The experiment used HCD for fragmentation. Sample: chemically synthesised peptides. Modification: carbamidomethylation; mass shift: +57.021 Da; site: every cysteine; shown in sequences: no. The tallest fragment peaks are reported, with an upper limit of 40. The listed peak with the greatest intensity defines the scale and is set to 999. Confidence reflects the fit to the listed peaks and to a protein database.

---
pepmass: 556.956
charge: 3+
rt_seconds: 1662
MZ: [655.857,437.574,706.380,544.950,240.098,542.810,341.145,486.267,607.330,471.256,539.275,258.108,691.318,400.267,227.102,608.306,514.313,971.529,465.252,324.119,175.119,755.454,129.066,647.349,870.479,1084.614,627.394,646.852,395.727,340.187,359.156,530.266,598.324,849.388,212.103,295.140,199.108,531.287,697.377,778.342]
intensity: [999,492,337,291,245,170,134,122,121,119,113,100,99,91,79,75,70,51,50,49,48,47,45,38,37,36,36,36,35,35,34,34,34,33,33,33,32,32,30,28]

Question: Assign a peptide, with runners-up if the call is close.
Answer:
1) EQTPELTDQLNPKR	near certain

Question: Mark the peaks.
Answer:
y1: 175.12
internal-TP: 199.11
internal-NP: 212.10
internal-PE: 227.10
b2-H2O: 240.10
b2: 258.11
internal-PEL: 340.19
b3-H2O: 341.15
b3: 359.16
y3: 400.27
y11+++: 437.57
y12+++: 471.26
y8++: 486.27
y4: 514.31
y9++: 542.81
y10-H2O++: 598.32
y10++: 607.33
y5: 627.39
y11-H2O++: 646.85
y11-NH3++: 647.35
y11++: 655.86
y12-H2O++: 697.38
y12++: 706.38
y6: 755.45
y7: 870.48
y8: 971.53
y9: 1084.61